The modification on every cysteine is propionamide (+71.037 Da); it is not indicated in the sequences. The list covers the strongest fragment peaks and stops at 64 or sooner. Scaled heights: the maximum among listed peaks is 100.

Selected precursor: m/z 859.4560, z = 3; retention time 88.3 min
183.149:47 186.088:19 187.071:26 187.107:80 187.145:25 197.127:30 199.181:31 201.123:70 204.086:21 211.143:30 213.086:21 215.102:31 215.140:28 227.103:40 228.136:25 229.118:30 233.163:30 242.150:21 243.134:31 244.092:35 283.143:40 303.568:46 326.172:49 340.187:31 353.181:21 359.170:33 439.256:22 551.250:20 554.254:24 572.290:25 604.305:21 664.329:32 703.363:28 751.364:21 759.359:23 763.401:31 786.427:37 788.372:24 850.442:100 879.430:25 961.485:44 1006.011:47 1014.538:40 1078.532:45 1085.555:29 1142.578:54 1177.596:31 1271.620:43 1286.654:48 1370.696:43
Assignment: PELPLFYTPIDLVDISVEM[+15.9949]AGLK [good]
Chemical formula: C120H190N24O36S
Share of listed intensity explained: 31%
Bonds covered: 10 of 22
Protein's organism: Bos taurus
Neutral mass: 2575.346 Da
What each peak is:
ion	m/z
b2	227.103
internal AGL	242.150
b3	340.187
internal PIDL	439.256
y6	664.329
y13²⁺	703.363
y7	763.401
y8-CH4SO	786.427
y8	850.442
b8	961.485
y10-CH4SO	1014.538
y10	1078.532
y11	1177.596
b11	1286.654

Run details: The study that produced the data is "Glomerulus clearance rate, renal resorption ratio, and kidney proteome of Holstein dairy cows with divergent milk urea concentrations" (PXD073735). The sample was prepared from Bos taurus. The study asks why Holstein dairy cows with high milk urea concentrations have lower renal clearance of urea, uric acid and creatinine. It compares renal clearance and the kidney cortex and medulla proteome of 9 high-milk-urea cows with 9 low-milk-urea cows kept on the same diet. Experimental condition: strain: German Holstein; material: kidney cortex and medulla; medium: total mixed ration, 15% crude protein. Proteins were digested with trypsin. Instrument used: Q Exactive HF.